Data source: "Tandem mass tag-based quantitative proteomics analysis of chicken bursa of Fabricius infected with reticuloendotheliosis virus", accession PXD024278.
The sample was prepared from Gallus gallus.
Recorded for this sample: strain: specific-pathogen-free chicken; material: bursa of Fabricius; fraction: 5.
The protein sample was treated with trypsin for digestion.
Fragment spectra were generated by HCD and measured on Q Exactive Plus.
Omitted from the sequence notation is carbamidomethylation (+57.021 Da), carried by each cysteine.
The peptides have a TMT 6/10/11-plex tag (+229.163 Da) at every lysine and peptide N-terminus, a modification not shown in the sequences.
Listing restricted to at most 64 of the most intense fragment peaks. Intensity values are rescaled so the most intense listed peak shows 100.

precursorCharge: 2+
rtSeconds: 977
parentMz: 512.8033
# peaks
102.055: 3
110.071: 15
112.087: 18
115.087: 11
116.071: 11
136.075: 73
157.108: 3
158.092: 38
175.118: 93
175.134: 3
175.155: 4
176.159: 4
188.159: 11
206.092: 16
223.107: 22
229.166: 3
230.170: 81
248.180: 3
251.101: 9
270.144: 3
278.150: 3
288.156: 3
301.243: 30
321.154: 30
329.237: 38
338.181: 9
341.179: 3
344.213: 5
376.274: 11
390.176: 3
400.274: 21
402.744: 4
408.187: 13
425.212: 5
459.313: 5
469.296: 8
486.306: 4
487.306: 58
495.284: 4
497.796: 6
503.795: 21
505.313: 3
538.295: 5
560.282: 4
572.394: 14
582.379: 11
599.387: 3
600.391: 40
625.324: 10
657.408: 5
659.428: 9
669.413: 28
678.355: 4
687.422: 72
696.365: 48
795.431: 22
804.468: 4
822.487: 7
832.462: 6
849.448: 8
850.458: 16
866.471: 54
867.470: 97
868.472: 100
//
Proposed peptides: {"VASLSYR": "99%"}
Mods: only the fixed ones
Precursor mass error: +0.5 ppm
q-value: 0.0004
Observed mass: 1023.592 Da
Residues whose order the peaks leave open: none
Fragment assignments:
  112.087 imm(R-NH3)
  136.075 imm(Y)
  157.108 y1-H2O+
  158.092 y1-NH3+
  175.118 y1+
  223.107 int(SY-CO)
  230.170 tag ion
  251.101 int(SY)
  270.144 int(SLS-H2O)
  288.156 int(SLS)
  301.243 a1+
  321.154 y2-NH3+
  329.237 b1+
  338.181 y2+
  400.274 b2+
  408.187 y3-NH3+
  425.212 y3+
  459.313 a3+
  469.296 b3-H2O+
  487.306 b3+
  503.795 p-H2O++
  538.295 y4+
  572.394 a4+
  582.379 b4-H2O+
  600.391 b4+
  625.324 y5+
  659.428 a5+
  669.413 b5-H2O+
  678.355 y6-H2O+
  687.422 b5+
  696.365 y6+